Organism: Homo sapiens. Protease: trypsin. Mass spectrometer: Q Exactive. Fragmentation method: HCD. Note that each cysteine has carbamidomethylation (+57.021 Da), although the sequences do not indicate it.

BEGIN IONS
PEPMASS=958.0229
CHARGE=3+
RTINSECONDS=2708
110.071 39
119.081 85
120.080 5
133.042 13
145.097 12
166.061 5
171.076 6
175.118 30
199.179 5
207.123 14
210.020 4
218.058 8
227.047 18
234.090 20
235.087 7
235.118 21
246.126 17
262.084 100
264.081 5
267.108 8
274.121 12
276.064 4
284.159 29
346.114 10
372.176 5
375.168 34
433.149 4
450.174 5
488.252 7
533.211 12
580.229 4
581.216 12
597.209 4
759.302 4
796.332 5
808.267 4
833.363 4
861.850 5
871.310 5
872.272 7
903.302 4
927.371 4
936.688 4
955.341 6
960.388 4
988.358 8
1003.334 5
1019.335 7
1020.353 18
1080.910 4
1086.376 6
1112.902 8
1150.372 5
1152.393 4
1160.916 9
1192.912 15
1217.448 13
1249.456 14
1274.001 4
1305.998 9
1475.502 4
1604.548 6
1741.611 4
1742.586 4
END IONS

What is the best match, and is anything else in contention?
TCIICGQPHHEEEMMFCDM(+15.99)CDR
How sure: firm, 98%

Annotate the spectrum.
110.07 imm(H); 120.08 imm(F); 133.04 imm(C(cam)); 175.12 y1+; 207.12 internal-PH-CO; 218.06 internal-CG; 234.09 a2+; 235.12 internal-PH; 246.13 internal-CI-CO; 262.08 b2+; 267.11 internal-HE; 274.12 internal-CI; 276.06 internal-CD; 346.11 internal-CGQ; 372.18 internal-PHH; 375.17 b3+; 433.15 y3-NH3+; 450.17 y3+; 488.25 b4+; 533.21 y4-CH4SO+; 597.21 y4+; 759.30 internal-PHHEEE; 796.33 b13++; 808.27 y6-CH4SO+; 833.36 b7+; 861.85 b14++; 872.27 y6+; 903.30 y13++; 927.37 b15++; 936.69 prec-CH4SO+++; 955.34 y7-CH4SO+; 988.36 y15-CH4SO++; 1019.34 y7+; 1020.35 y15++; 1086.38 y8-CH4SO+; 1112.90 y17++; 1150.37 y8+; 1160.92 y18-CH4SO++; 1192.91 y18++; 1217.45 y19-CH4SO++; 1249.46 y19++; 1274.00 y20-CH4SO++; 1306.00 y20++; 1475.50 y11-CH4SO+; 1604.55 y12-CH4SO+

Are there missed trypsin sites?
None present.

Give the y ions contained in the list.
y1, y3, y4, y6, y7, y8, y13, y15, y17, y18, y19 and y20.

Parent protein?
PHD finger protein 10 (PHF10, Q8WUB8), residues 435 to 456.